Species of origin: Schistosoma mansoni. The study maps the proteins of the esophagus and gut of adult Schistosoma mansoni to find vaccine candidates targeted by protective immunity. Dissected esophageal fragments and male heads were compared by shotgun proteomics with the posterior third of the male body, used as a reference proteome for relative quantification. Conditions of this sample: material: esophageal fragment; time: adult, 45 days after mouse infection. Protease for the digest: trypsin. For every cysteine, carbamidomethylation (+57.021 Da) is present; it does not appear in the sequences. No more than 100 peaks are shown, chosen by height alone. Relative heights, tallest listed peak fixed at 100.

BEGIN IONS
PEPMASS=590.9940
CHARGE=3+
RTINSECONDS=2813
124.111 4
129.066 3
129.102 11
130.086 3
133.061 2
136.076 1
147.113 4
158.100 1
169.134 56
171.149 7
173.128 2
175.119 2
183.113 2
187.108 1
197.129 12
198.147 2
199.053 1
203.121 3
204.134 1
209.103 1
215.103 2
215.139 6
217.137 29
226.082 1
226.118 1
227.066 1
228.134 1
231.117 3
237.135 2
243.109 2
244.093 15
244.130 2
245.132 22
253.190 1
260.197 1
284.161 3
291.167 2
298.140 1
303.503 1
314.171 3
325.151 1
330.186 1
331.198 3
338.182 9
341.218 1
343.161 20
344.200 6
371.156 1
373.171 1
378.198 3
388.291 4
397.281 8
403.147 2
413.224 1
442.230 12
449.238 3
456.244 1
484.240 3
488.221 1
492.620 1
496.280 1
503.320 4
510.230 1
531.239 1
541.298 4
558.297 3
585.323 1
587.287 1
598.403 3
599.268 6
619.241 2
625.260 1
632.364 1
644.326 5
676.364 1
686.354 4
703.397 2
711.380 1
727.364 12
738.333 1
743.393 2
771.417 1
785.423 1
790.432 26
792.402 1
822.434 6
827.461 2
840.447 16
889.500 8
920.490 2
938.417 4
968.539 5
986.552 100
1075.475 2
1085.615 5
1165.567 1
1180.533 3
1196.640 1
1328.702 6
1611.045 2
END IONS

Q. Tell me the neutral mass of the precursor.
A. The calculation (m/z − 1.00728) × 3 returns 1769.960 Da.

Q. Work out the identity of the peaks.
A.
| m/z | ion |
|---|---|
| 129.102 | y1-H2O |
| 130.086 | y1-NH3 |
| 147.113 | y1 |
| 169.134 | internal-VP-CO |
| 187.108 | internal-VS |
| 197.129 | internal-VP |
| 203.121 | internal-MV-CO |
| 215.103 | internal-VD |
| 217.137 | a2 |
| 228.134 | internal-QV |
| 231.117 | internal-MV |
| 244.093 | internal-DQ |
| 244.130 | internal-DK |
| 245.132 | b2 |
| 260.197 | y2 |
| 284.161 | internal-PVS |
| 314.171 | internal-VVD |
| 330.186 | internal-MVV |
| 343.161 | internal-VDQ |
| 344.200 | b3 |
| 373.171 | internal-EDK |
| 388.291 | y3 |
| 403.147 | internal-SAED |
| 442.230 | internal-VVDQ |
| 484.240 | internal-PVSAE |
| 503.320 | y4 |
| 558.297 | b5 |
| 585.323 | precursor-NH3+++ |
| 599.268 | internal-PVSAED |
| 632.364 | y5 |
| 686.354 | b6 |
| 703.397 | y6 |
| 785.423 | b7 |
| 790.432 | y7 |
| 889.500 | y8 |
| 968.539 | y9-H2O |
| 986.552 | y9 |
| 1085.615 | y10 |
| 1328.702 | y12 |

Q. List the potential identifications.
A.
1. LMVVDQVPVSAEDKIK 99%

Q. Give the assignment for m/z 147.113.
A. m/z 147.113, ion y1, the last residue (K), charge 1+.

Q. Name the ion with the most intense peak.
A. m/z: 986.552 | Ion: y9 | Description: the last 9 residues (PVSAEDKIK), charge 1+